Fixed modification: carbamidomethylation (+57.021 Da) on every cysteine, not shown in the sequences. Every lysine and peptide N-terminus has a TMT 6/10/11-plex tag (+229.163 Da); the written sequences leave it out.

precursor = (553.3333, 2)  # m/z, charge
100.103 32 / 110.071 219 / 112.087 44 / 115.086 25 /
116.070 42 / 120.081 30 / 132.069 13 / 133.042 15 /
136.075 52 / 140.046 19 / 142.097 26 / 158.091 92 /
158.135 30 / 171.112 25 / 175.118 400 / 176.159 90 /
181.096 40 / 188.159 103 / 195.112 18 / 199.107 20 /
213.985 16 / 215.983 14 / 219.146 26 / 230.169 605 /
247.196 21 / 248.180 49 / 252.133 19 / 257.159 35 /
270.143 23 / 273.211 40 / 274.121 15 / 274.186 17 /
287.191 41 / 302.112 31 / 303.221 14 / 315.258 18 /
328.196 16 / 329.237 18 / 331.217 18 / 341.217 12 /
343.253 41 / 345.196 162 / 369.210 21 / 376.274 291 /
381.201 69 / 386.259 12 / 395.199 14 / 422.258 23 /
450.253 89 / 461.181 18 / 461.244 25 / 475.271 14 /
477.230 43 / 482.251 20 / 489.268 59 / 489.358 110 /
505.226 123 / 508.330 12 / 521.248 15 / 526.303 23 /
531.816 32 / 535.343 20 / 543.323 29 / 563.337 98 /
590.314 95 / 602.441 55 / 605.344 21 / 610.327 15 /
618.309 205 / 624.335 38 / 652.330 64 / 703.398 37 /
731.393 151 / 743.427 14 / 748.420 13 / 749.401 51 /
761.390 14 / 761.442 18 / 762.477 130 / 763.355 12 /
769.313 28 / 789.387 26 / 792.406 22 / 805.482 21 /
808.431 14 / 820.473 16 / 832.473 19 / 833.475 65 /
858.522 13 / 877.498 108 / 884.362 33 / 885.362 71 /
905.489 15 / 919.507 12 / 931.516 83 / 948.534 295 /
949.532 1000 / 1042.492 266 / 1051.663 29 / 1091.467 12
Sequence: GYIPTAVR
Confidence: probable
PTMs: only the fixed ones
Chemical formula: C48[13C]4H85N12[15N]O13
Calculated mass: 1104.6494 Da
Matched intensity: 24%
Source protein: Mitochondrial 2-oxoglutarate/malate carrier protein (NEMVEDRAFT_v1g239058, A7RL59)
Protein positions: 172-179
Taxon: Nematostella vectensis
Measured neutral mass: 1104.652 Da
Peaks accounted for: cleaved tag = 230.17 | y(1)+ = 175.12 | b(3)+ = 563.34 | y(1)-NH3+ = 158.09 | b(2)+ = 450.25 | imm(Y) = 136.08 | imm(R-NH3) = 112.09 | b(1)+ = 287.19 | y(2)-NH3+ = 257.16 | y(5)+ = 543.32 | a(2)+ = 422.26 | a(3)+ = 535.34 | b(6)+ = 832.47 | b(5)+ = 761.44 | y(2)+ = 274.19 | y(3)-NH3+ = 328.20 | b(5)-H2O+ = 743.43

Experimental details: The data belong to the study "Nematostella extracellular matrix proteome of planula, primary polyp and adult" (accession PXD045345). Sample organism: Nematostella vectensis. Conditions of this sample: material: decellularized mesoglea (extracellular matrix). Proteins were cut into peptides with trypsin. Spectrometer: Q Exactive.